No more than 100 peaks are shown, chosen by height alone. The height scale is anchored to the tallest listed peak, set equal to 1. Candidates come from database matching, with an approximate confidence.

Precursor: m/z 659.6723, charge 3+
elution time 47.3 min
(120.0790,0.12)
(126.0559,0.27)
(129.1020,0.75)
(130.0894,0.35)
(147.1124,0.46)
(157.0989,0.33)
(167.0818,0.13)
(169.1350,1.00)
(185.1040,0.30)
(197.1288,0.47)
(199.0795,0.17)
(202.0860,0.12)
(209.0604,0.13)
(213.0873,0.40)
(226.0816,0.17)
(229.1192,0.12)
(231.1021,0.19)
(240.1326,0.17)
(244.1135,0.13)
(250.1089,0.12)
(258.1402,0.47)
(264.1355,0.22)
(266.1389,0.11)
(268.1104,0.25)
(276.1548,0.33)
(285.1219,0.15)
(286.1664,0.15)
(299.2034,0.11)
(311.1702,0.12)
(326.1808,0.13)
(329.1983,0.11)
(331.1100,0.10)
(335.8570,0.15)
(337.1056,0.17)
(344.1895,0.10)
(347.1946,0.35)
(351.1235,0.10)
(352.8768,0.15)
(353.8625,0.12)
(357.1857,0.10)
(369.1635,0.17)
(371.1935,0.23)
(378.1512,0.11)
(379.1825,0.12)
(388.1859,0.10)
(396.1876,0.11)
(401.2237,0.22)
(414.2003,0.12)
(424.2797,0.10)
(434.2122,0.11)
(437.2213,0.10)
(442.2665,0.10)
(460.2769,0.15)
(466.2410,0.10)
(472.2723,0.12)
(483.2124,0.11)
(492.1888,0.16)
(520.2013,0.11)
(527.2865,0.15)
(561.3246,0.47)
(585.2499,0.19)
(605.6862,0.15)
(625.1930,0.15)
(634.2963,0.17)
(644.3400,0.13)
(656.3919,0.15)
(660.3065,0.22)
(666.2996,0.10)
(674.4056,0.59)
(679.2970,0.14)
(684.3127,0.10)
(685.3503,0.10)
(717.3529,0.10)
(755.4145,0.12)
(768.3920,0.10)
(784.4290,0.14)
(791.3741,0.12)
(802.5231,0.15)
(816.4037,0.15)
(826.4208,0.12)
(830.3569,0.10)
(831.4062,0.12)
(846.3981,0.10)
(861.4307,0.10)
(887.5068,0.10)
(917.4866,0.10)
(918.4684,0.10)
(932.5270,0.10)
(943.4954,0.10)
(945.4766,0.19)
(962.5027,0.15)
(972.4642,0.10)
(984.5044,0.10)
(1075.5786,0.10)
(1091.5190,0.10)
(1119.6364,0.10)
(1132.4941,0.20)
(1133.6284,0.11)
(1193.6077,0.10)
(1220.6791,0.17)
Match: [Acetyl]-TSPVENSTSTEKLTLAEK
P(correct): 0.99
PTMs: acetylation on the N-terminus
Precursor mass error: +0.0 ppm
Cleavages seen: 10 of 17
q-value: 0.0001
Protein match: 3-isopropylmalate dehydratase large subunit (leuC, P58946)
Taxon: Corynebacterium glutamicum
Neutral mass: 1975.995 Da
Residues whose order the peaks leave open: P3-S7, S9-K12
Fragment annotation: 147.1124 y1, 276.1548 y2, 347.1946 y3, 460.2769 y4, 561.3246 y5, 674.4056 y6, 1119.6364 y10, 1220.6791 y11, 917.4866 y17^2, 231.1021 b2, 129.1020 y1-H2O, 258.1402 y2-H2O, 442.2665 y4-H2O, 656.3919 y6-H2O, 329.1983 y6-NH3^2, 213.0873 b2-H2O

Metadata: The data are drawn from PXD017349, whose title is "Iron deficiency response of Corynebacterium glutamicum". The sample was obtained from Corynebacterium glutamicum ATCC 13032. Experimental condition: strain: ATCC 13032; genotype: wild type; material: cells; medium: glucose minimal medium; time: late exponential phase; treatment: regular iron; dose: 36 µM iron. The digesting enzyme was trypsin. What were the spectra measured on? TripleTOF 6600.